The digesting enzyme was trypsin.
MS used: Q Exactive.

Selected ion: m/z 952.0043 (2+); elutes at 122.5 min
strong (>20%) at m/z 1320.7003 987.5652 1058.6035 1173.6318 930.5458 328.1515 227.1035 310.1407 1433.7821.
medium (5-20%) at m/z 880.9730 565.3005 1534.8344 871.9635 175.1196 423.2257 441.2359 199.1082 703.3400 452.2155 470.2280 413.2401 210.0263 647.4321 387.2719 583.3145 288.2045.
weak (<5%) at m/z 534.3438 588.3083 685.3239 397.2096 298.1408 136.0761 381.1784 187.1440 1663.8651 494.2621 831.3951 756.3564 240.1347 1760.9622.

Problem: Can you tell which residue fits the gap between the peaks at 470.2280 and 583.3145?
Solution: The interval measures 113.0865 and matches leucine or isoleucine (L/I), residue mass 113.0841.

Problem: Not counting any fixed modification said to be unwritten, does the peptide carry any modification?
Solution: No, there is none to report.

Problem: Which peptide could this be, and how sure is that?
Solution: AAPETIFDAGPGELFVLR 0.99

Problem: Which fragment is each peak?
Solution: y12 at 1320.7003, y9 at 987.5652, y10 at 1058.6035, y11 at 1173.6318, y8 at 930.5458, PET internal at 328.1515, PE internal at 227.1035, PET-H2O internal at 310.1407, y13 at 1433.7821, y16 2+ at 880.9730, b6-H2O at 565.3005, y14 at 1534.8344, y16-H2O 2+ at 871.9635, y1 at 175.1196, PETI internal at 441.2359, PE-CO internal at 199.1082, b5-H2O at 452.2155, b5 at 470.2280, y5 at 647.4321, y3 at 387.2719, b6 at 583.3145, y2 at 288.2045, y4 at 534.3438, PETIF internal at 588.3083, PGEL internal at 397.2096, APE internal at 298.1408, y15 at 1663.8651, b3 at 240.1347

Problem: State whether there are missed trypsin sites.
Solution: It has none.

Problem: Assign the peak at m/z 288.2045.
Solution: The signal at m/z 288.2045 corresponds to y2, namely the last 2 residues (LR), charge 1+.

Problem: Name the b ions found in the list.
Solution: b3, b5 and b6.